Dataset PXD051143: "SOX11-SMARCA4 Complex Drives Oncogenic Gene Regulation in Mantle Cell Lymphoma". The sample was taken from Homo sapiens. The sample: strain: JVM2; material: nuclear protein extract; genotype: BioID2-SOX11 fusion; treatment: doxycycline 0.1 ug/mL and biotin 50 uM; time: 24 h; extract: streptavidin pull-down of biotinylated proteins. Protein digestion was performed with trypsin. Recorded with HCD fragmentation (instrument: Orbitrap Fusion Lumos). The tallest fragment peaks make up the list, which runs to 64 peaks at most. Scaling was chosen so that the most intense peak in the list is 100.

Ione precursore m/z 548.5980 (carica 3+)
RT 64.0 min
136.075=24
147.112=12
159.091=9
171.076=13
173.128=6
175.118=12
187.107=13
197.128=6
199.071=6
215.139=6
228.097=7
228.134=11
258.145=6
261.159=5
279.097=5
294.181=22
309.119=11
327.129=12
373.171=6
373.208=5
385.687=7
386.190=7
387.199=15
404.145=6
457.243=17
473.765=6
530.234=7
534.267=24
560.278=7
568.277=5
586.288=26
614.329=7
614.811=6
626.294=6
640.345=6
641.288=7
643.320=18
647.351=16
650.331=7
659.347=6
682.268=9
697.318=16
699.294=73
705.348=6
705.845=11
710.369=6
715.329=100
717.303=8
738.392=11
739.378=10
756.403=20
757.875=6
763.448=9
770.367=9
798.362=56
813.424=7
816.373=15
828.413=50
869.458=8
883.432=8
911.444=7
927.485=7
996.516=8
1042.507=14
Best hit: ESQAK(cm)DVIEEYFK - 0.75
Observed mass: 1642.772 Da
Ions assigned: y1 (147.11), y2 (294.18), y3 (457.24), y4 (586.29), y5 (715.33), y6 (828.41), y7 (927.49), y8 (1042.51), y9(2+) (614.81), y10(2+) (650.33), y12(2+) (757.88), b6 (717.30), b7 (816.37), y4-H2O (568.28), y5-H2O (697.32), y11-H2O(2+) (705.35), y11-NH3(2+) (705.85), b2-H2O (199.07), b3-H2O (327.13), b6-H2O (699.29), b7-H2O (798.36), b8-H2O (911.44), int. AK(cm) (258.15), int. AK(cm)D (373.17), imm(Y) (136.08)